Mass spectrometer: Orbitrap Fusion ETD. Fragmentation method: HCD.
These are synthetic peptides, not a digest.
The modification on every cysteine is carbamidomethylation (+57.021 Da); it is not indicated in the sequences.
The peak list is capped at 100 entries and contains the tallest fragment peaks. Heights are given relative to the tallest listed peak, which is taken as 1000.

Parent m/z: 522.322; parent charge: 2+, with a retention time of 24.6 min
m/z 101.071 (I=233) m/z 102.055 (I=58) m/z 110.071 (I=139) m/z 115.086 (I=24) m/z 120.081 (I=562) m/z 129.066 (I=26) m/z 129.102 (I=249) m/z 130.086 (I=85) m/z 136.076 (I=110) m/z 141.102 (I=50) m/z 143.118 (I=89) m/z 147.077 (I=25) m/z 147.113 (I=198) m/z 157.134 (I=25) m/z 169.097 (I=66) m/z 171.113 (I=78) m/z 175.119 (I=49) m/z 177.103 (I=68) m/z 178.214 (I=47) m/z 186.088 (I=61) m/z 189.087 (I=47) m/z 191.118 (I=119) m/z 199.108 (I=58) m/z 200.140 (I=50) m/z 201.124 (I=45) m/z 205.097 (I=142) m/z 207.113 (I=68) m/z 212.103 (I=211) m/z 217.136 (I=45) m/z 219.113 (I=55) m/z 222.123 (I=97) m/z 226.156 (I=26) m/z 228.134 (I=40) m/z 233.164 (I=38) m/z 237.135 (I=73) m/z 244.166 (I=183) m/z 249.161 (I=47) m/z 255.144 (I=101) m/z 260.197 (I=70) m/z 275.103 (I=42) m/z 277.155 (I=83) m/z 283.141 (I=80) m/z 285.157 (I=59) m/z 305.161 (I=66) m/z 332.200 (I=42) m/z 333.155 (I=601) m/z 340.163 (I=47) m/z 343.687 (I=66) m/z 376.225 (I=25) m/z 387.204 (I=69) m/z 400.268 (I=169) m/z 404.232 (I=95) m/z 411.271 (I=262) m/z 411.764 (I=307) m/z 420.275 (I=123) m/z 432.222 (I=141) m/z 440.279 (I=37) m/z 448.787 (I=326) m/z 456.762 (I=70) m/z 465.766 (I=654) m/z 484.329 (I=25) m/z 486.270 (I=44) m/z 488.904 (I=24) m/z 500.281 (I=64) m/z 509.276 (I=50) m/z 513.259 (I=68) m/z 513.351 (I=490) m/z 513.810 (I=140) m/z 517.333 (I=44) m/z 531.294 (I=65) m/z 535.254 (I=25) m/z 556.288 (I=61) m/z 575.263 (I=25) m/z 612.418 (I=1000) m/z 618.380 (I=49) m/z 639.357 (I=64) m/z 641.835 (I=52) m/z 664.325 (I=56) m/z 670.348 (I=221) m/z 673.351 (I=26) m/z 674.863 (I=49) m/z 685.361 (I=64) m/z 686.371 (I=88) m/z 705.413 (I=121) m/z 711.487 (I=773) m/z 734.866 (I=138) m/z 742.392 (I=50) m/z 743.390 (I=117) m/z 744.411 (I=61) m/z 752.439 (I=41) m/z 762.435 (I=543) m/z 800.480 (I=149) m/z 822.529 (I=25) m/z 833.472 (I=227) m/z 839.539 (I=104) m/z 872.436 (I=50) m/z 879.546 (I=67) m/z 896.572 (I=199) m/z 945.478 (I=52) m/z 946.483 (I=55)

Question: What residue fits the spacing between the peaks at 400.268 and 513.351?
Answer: Subtraction gives 113.083, which matches the residue mass of leucine or isoleucine (L/I) (113.084).

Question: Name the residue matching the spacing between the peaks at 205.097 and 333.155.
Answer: Spacing 128.058 -> glutamine (Q), residue mass 128.059.

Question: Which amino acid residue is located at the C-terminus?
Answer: K (lysine).

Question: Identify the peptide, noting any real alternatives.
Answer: {"FGQVVLRPK": 0.99}

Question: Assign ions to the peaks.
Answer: 101.071 imm. Q, 120.081 imm. F, 129.102 y1-H2O, 130.086 y1-NH3, 147.113 y1, 177.103 a2, 186.088 internal GQ, 200.140 internal QV-CO, 205.097 b2, 226.156 y2-H2O, 228.134 internal QV, 244.166 y2, 285.157 internal GQV, 305.161 a3, 333.155 b3, 400.268 y3, 404.232 a4, 411.764 y7-NH3++, 420.275 y7++, 432.222 b4, 448.787 y8++, 513.351 y4, 513.810 p-NH3++, 531.294 b5, 612.418 y5, 711.487 y6, 800.480 b7, 839.539 y7, 896.572 y8

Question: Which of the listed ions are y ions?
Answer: y1, y2, y3, y4, y5, y6, y7 and y8.

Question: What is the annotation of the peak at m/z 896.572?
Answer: The peak at m/z 896.572 belongs to y8, i.e. the last 8 residues (GQVVLRPK), charge 1+.

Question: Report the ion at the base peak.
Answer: At m/z 612.418 the ion is y5, which denotes the last 5 residues (VLRPK), charge 1+.